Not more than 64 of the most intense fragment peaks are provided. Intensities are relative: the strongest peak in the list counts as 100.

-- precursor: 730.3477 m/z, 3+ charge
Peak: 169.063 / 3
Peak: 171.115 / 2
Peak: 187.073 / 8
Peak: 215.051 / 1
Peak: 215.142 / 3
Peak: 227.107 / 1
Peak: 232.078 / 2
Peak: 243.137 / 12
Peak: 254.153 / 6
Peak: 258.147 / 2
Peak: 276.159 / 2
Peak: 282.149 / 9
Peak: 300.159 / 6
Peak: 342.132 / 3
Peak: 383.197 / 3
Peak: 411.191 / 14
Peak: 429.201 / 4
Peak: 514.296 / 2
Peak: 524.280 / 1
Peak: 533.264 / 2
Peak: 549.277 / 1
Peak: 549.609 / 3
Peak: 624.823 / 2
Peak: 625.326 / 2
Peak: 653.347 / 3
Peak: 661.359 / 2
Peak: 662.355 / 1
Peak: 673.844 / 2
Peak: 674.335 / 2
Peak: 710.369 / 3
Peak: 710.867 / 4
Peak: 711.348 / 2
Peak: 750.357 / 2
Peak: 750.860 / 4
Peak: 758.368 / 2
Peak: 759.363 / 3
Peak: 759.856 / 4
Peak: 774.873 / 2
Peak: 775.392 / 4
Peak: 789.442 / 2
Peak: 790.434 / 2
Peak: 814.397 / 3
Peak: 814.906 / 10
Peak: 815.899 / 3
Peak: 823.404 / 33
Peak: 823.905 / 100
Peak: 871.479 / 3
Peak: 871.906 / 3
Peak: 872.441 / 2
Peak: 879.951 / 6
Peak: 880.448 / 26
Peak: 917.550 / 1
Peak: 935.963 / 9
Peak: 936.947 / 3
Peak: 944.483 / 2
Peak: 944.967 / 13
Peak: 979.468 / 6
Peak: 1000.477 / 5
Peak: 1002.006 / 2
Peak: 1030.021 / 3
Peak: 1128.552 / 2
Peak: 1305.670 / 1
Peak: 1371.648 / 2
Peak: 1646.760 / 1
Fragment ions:
674.335 → y5
1000.477 → y8 +PND
1128.552 → y9 +K
758.368 → y12++ +C[Carbamidomethyl]QV
814.906 → y13++ +I
871.906 → y14++ +N
935.963 → y16++ +GA
979.468 → y17++ +S
232.078 → b2 +AC[Carbamidomethyl]
Best match: AC[Carbamidomethyl]SGANIC[Carbamidomethyl]QVKPNDQHFSR, 0.90
Formula: C89H141N31O30S2
Monoisotopic mass: 2187.9902 Da
Mass error: +14.2 ppm
Intensity explained: 11%
Source protein: Cation-independent mannose-6-phosphate receptor (IGF2R, P11717)
Protein positions: 2187-2205
Organism: Homo sapiens
Precursor neutral mass: 2188.021 Da
Termini: one end was not made by the enzyme

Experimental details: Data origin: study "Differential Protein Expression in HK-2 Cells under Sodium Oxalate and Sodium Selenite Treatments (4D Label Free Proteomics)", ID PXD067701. The specimen is from Homo sapiens. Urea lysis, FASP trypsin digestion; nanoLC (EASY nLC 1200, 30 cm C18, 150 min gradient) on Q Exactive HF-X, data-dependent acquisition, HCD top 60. Recorded for this sample: strain: HK-2; material: cells. Digestion was done with trypsin. MS2 fragmentation method: HCD.